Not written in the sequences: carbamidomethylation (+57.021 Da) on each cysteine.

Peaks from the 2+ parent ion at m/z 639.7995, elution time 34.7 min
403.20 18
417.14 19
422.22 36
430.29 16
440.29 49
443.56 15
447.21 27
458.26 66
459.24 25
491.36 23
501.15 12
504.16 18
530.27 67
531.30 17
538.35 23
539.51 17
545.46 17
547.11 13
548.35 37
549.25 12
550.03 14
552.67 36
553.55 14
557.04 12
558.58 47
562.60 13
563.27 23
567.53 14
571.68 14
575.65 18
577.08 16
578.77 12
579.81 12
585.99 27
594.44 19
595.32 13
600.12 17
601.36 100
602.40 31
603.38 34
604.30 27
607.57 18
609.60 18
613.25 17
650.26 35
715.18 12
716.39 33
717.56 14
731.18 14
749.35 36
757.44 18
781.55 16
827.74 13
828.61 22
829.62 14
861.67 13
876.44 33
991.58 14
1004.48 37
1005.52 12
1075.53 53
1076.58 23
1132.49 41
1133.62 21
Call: MREIVSCQAGQ, 0.99
Modifications: only the fixed ones | Formula: C50H87N17O18S2 | Mass error: -0.9 ppm | Matched intensity: 32% | Cleavages seen: 9 of 10
Fragment assignments:
403.20,y4
417.14,b3
530.27,b4
531.30,b4+i
563.27,y5
650.26,y6
716.39,b6
717.56,b6+i
749.35,y7
876.44,b7
991.58,y9
1004.48,b8
1005.52,b8+i
1075.53,b9
1076.58,b9+i
1132.49,b10
1133.62,b10+i

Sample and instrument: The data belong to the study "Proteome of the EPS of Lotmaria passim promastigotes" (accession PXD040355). The sample: organism: Lotmaria passim; material: extracellular polymeric substances with extracellular vesicles from promastigotes; time: late-log phase; extract: 100,000 x g ultracentrifugation pellet, in-gel trypsin digest. The proteins had been digested by trypsin. Instrument: LTQ Orbitrap Velos (fragmentation by CID). Expect fragment mass errors of up to 0.5 m/z.